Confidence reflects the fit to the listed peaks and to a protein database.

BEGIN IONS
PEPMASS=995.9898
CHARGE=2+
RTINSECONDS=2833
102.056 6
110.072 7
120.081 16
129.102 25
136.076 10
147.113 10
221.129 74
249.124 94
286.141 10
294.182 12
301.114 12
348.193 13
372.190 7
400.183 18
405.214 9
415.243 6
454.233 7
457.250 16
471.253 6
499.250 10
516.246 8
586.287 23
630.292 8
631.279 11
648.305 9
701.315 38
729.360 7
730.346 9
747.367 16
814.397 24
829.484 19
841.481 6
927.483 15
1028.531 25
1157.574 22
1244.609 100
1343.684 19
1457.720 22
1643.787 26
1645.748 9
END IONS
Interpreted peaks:
  102.056 Imm-E
  120.081 Imm-F
  129.102 y1-H2O
  136.076 Imm-Y
  147.113 y1
  221.129 a2
  249.124 b2
  286.141 internal VGE
  294.182 y2
  301.114 internal GEN
  348.193 b3
  400.183 internal VGEN
  405.214 b4
  457.250 y3
  516.246 b5-H2O
  586.287 y4
  630.292 b6-H2O
  631.279 b6-NH3
  648.305 b6
  701.315 y5
  729.360 y12^2
  730.346 b7-NH3
  747.367 b7
  814.397 y6
  927.483 y7
  1028.531 y8
  1157.574 y9
  1244.609 y10
  1343.684 y11
  1457.720 y12
  1643.787 y14
Shortlist:
1) TFVGENVSETLIDEYFK [0.99]
Theoretical neutral mass: 1989.9571 Da; Bond coverage: 15 of 16; Protein match: Small ribosomal subunit protein uS3 (rps3, Q6LXE7); Species: Methanococcus maripaludis; Order not fixed by the main ion series: T1-F2

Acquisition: The study covers Nitratidesulfovibrio vulgaris str. Hildenborough and Methanococcus maripaludis S2. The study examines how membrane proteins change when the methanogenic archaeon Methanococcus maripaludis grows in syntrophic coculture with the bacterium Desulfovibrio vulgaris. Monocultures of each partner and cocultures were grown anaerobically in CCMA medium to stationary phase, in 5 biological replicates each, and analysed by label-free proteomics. Experimental condition: treatment: monoculture; material: whole cells; medium: CCMA medium, anaerobic, 37 °C; time: stationary phase. Digestion of the proteins employed trypsin. Acquisition details: instrument Orbitrap Exploris 480, fragmentation HCD.